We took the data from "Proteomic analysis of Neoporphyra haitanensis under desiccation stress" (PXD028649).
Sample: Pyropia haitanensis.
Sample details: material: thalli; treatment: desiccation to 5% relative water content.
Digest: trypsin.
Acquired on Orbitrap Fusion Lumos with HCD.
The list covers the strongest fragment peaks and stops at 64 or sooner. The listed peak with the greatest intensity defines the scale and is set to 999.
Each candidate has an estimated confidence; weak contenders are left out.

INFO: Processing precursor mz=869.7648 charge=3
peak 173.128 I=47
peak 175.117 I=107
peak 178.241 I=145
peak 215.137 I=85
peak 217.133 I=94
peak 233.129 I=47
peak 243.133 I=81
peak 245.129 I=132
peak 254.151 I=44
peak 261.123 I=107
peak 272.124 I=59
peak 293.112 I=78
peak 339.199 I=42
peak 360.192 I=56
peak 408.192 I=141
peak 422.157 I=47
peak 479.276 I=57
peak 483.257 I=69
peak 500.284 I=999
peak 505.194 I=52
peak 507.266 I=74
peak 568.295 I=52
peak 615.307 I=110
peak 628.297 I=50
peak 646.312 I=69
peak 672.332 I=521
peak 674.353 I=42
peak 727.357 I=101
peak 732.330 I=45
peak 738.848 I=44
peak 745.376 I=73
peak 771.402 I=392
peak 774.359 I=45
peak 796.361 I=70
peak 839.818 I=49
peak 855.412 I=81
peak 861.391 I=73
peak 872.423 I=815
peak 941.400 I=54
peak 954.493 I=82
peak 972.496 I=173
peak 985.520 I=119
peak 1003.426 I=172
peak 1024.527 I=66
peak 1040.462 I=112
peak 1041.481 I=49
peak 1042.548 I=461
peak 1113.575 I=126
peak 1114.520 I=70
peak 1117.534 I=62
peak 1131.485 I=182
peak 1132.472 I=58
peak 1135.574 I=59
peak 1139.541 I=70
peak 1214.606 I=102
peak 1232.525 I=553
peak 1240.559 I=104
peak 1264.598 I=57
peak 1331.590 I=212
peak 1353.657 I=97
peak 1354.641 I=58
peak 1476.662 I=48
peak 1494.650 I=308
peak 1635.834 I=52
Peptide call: LEGSSATVQVYEETAGLTVGDPVER, confident
Precursor mass error: +0.5 ppm; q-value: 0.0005; Neutral mass: 2606.273 Da; Residues the ladder does not order: L1-E2, G3-T7, Q9-V10, E13-T14, L17-T18, P22-E24
Matched peaks:
* 500.284 = y4
* 672.332 = y6
* 1042.548 = y10
* 771.402 = y7
* 972.496 = b10
* 1113.575 = y11
* 985.520 = y9
* 615.307 = y5
* 175.117 = y1
* 727.357 = b8-H2O
* 215.137 = a2
* 954.493 = b10-H2O
* 855.412 = b9-H2O
* 243.133 = b2
* 293.112 = int YE
* 745.376 = b8
* 646.312 = b7
* 483.257 = y4-NH3
* 1024.527 = y10-H2O
* 1117.534 = b11-H2O
* 272.124 = int VGD
* 1135.574 = b11
* 1264.598 = b12
* 628.297 = b7-H2O
* 1476.662 = b14-H2O
* 422.157 = int YEE